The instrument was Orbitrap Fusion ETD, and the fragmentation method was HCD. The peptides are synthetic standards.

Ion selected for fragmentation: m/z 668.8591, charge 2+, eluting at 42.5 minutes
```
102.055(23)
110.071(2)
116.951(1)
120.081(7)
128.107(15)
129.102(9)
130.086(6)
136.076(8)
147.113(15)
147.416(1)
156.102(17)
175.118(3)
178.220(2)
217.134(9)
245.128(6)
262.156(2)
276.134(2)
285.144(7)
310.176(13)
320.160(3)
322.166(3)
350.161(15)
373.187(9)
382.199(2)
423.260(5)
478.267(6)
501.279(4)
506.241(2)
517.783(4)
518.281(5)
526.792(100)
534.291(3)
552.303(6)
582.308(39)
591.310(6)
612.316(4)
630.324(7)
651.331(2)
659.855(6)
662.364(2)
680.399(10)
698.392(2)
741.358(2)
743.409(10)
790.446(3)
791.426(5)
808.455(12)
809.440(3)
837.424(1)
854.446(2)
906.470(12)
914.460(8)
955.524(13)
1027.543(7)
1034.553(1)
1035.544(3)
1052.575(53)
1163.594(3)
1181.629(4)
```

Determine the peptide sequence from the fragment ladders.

The neutral mass is 1335.704 Da for the 2+ precursor at m/z 668.8591.

y ions in order from the C-terminus, measured from water plus a proton (19.018):
y1 147.113: +128.095 = K
y2 310.176: +163.063 = Y
y3 423.260: +113.084 = L/I
y4 552.303: +129.043 = E
y5 680.399: +128.096 = K
y6 808.455: +128.056 = Q
y7 955.524: +147.069 = F
y8 1052.575: +97.051 = P
y9 1181.629: +129.054 = E
From: last y ion; to: whole peptide (MH+); difference: 155.08 = L/I with the terminal +42.01

Series: b; read from: N-terminus; start: a proton (1.007):
b1 156.102: +155.095 = L/I with the terminal +42.01
b2 285.144: +129.042 = E
b3 382.199: +97.055 = P
b(n) 914.460: +532.261 = an unresolved gap
b(n) 1027.543: +113.083 = L/I
Mass difference, last b ion to MH+ minus H2O: 291.16 = a gap (could be K + Y, in either order)

The peptide comes out as [+42.0106]-LEPFQKELYK, calculated mass 1335.707 Da. The steps do not tell L from I, so the letters chosen there are not shown by the ladders.

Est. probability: 90%
Ion assignments: y1 147.113, y2 310.176, y3 423.260, y4 552.303, y5 680.399, y6 808.455, y7 955.524, y7++ 478.267, y8 1052.575, y8++ 526.792, y9 1181.629, y9++ 591.310, b1 156.102, b2 285.144, b3 382.199, b7 914.460, b8 1027.543, y1-H2O 129.102, y1-NH3 130.086, y4-H2O 534.291, y6-H2O 790.446, y6-NH3 791.426, y8-NH3 1035.544, y8-H2O++ 517.783, y8-NH3++ 518.281, y9-H2O++ 582.308, a1 128.107, prec-H2O++ 659.855, internal-PF-CO 217.134, internal-PF 245.128, internal-FQ 276.134, internal-PFQ 373.187, internal-PFQK 501.279, internal-PFQKE 630.324, internal-PFQKEL 743.409, immonium E 102.055, immonium F 120.081, immonium Y 136.076